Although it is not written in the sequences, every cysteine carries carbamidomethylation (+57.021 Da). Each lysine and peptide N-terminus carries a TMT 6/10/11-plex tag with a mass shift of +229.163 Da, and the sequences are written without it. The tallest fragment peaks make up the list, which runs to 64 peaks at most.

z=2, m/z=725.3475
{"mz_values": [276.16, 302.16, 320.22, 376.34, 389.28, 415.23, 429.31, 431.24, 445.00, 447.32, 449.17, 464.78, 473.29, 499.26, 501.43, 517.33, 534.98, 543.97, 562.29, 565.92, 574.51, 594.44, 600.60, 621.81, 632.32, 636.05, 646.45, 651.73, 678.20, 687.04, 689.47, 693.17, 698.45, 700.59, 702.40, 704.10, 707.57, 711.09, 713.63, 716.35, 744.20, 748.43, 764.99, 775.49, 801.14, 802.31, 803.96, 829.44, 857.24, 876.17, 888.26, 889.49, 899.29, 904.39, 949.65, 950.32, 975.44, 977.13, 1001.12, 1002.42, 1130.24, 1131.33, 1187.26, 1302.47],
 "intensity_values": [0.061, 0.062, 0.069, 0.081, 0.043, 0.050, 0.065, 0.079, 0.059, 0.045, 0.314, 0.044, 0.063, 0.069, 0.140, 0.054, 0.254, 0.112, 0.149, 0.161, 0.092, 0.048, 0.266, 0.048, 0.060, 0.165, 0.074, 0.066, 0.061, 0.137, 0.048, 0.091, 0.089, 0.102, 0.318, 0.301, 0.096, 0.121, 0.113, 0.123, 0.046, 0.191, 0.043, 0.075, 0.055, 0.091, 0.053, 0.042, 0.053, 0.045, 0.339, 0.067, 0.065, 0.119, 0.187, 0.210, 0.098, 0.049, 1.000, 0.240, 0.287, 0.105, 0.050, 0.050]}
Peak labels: 302.16 [y3-H2O+], 320.22 [y3+], 431.24 [y4-H2O+], 449.17 [y4+], 473.29 [b2+], 562.29 [y5+], 574.51 [b3+], 702.40 [b4+], 716.35 [p-H2O++], 748.43 [y6+], 888.26 [b5+], 1302.47 [b9+]
Top hit: GWTQWIEGDE
ID confidence: high
Lower-ranked matches: none close
Calculated mass: 1448.6775 Da; Matched intensity: 23%; Organism: Homo sapiens; Observed mass: 1448.680 Da; Cleavage: one end was not made by the enzyme; Order taken from the database: G1-W2, G8-D9

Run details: Sample source (organism): Homo sapiens. Experimental condition: run type: fraction series; material: hiPSC-derived pancreatic endocrine cells and adult pancreatic islets (mixed in TMT pool); extract: basic pH reversed-phase peptide fraction. Proteolysis was carried out with trypsin. Setup: Orbitrap Fusion, CID. Fragment tolerance: 0.5 m/z.